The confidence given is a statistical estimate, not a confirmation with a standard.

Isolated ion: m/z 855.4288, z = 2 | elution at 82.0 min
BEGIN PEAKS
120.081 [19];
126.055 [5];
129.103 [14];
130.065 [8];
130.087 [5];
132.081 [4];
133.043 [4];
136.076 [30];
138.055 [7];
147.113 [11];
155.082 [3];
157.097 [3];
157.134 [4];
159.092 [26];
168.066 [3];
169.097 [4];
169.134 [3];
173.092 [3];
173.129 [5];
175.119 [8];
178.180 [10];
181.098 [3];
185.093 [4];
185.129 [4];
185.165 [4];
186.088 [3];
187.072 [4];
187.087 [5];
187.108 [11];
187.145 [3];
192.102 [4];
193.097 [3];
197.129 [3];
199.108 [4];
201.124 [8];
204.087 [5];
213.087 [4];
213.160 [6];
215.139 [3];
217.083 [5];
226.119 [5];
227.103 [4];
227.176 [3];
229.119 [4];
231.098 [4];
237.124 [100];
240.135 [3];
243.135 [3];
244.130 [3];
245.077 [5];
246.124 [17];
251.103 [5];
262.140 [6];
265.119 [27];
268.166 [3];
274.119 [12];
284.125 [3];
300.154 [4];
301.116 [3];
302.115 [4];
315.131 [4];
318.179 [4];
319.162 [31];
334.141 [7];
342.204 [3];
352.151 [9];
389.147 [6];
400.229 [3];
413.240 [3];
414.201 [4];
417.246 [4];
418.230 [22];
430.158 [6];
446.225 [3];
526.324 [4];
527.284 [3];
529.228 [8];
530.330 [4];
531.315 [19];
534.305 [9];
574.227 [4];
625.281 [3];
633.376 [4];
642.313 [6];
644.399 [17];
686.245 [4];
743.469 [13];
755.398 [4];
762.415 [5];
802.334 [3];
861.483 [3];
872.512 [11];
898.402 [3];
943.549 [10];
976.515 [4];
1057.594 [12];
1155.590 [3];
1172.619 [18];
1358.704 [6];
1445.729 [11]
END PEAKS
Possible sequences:
1) TYSWDNAQ(+0.98)VILVGN(+0.98)K: 50%
2) TYSWDNAQ(+0.98)VLLVGN(+0.98)K: 50%
The I/L forms fit the peaks equally well.
Ion assignments (best match):
- 147.113: y1+
- 262.140: y2+
- 319.162: y3+
- 418.230: y4+
- 531.315: y5+
- 644.399: y6+
- 743.469: y7+
- 872.512: y8+
- 943.549: y9+
- 1057.594: y10+
- 1172.619: y11+
- 1358.704: y12+
- 1445.729: y13+
- 265.119: b2+
- 352.151: b3+
- 129.103: y1-H2O+
- 130.087: y1-NH3+
- 244.130: y2-H2O+
- 1155.590: y11-NH3+
- 334.141: b3-H2O+
- 237.124: a2+
- 157.097: int VG
- 185.165: int VI-CO
- 186.088: int NA
- 201.124: int Q(+0.98)V-CO
- 213.160: int VI
- 227.176: int IL
- 229.119: int Q(+0.98)V
- 246.124: int SW-CO
- 251.103: int YS
- 274.119: int SW
- 300.154: int AQ(+0.98)V
- 301.116: int DNA
- 302.115: int WD
- 315.131: int NAQ(+0.98)
- 342.204: int Q(+0.98)VI
- 389.147: int SWD
- 413.240: int AQ(+0.98)VI
- 414.201: int NAQ(+0.98)V
- 430.158: int DNAQ(+0.98)
- 136.076: imm. Y
- 159.092: imm. W

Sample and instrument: The study develops StrucGP, an algorithm for interpreting site-specific N-glycan structures on intact glycopeptides from tandem mass spectra. Intact glycopeptides from mouse brain, Drosophila cells and a mixture of four standard glycoproteins were analysed, using different combinations of desalting and enrichment columns and exoglycosidase digestions (sialidase, fucosidase, hexosaminidase, galactosidase) to validate the structure assignments. enzyme=trypsin. Run on Orbitrap Fusion Lumos, fragmented with HCD.